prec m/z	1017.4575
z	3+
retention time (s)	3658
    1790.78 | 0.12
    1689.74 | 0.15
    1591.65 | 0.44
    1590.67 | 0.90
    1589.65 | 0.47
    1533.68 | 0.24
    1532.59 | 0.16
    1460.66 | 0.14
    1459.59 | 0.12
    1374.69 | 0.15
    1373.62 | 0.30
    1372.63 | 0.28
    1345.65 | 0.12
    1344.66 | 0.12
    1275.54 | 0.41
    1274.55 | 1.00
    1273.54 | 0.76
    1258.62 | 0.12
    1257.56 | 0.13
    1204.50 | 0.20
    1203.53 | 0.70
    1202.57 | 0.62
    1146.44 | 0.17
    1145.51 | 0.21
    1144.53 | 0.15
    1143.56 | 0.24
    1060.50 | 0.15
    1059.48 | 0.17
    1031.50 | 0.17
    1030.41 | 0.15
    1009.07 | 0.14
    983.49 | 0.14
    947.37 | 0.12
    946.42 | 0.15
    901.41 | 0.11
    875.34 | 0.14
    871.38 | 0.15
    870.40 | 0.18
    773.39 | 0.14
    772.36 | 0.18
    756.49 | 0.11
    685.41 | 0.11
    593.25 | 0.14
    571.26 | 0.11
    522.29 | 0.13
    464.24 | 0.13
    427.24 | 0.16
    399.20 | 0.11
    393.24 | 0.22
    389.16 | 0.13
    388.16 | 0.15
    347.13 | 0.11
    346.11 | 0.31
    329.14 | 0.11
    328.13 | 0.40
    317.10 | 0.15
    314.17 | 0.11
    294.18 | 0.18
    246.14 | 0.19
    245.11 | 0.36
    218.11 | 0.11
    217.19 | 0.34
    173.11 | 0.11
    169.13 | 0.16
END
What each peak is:
y2: 246.14
y3: 393.24
y4: 464.24
y5: 593.25
y6: 756.49
y7: 870.40
b7: 875.34
b8: 946.42
y8: 983.49
a9: 1031.50
b9: 1059.48
y10: 1143.56
y10 M+1: 1144.53
y22^2: 1202.57
y11: 1257.56
y11 M+1: 1258.62
y12: 1344.66
y13: 1459.59
First choice: MKEEEVEALM[Oxidation]AGQEDSNGCINYEAFVK (prob. 99%)
PTMs: oxidation on M10
Theoretical neutral mass: 3049.3355 Da
Precursor mass error: +5.0 ppm
Share of listed intensity explained: 22%
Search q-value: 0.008
Protein match: Myosin light chain 1/3, skeletal muscle isoform (MYL1, P05976)
Precursor neutral mass: 3049.351 Da

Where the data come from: Source species: Homo sapiens. Sample details: material: skeletal muscle biopsy; clinical group: healthy (no neuromuscular disorder); extract: whole tissue protein lysate, tryptic digest. Digestion: trypsin. For these measurements the instrument was Orbitrap Fusion Lumos and fragmentation was done by HCD. Fragment m/z values are accurate only to about 0.5.